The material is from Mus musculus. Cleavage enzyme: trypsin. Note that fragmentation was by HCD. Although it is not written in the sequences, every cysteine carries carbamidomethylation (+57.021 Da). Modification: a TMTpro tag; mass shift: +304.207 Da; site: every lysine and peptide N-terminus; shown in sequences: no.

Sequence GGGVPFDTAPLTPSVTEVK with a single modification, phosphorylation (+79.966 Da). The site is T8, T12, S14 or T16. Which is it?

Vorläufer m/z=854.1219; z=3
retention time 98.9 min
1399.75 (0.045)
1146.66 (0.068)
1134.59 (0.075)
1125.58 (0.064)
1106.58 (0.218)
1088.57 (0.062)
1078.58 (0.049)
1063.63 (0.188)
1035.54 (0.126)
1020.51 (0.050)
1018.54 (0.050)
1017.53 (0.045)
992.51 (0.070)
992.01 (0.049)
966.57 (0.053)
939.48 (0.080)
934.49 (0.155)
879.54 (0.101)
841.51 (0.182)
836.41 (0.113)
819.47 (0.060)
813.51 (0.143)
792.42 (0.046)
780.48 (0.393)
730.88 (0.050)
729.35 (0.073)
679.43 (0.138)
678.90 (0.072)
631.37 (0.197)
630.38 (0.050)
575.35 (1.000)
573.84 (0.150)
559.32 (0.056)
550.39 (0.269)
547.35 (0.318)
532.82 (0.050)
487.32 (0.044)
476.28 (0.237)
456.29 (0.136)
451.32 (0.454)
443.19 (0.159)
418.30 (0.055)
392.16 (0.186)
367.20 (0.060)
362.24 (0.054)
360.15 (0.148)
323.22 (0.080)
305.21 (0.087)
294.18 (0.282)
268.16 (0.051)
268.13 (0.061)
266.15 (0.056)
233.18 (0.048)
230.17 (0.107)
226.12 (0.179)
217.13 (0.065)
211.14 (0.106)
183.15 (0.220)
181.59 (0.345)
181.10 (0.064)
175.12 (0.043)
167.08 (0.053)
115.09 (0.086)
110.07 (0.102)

y6+ at 966.57 and y7+ at 1063.63 will fit T12 but will not fit S14. b8+ at 1035.54 and b9+ at 1106.58 can be matched with the modification on T12, but not with it on T8. For y4+ at 780.48, y5+ at 879.54 and y7+ at 1063.63, T12 gives a match and placement on T16 gives none. T12 bears the modification, and the peptide is GGGVPFDTAPLT[Phospho]PSVTEVK.

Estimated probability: 0.99
Labelled peaks: 451.32 = y1+ +K, 550.39 = y2+ +V, 679.43 = y3+ +E, 780.48 = y4+ +T, 879.54 = y5+ +V, 966.57 = y6+ +S, 1063.63 = y7+ +P, 362.24 = b1+ +G, 476.28 = b3+ +GG, 575.35 = b4+ +V, 819.47 = b6+ +PF, 934.49 = b7+ +D, 1035.54 = b8+ +T, 1106.58 = b9+ +A, 1146.66 = y8-H3PO4+, 573.84 = y8-H3PO4++, 630.38 = y9-H3PO4++, 678.90 = y10-H3PO4++, 1017.53 = b8-H2O+, 1088.57 = b9-H2O+, 1399.75 = b12-H3PO4+, 547.35 = a4+, 1078.58 = a9+, 183.15 = internal-PL-CO, 211.14 = internal-PL, 360.15 = internal-PFD, 392.16 = internal-PLT[Phospho], 305.21 = tag ion, 1018.54 = b8-H2O+ isotope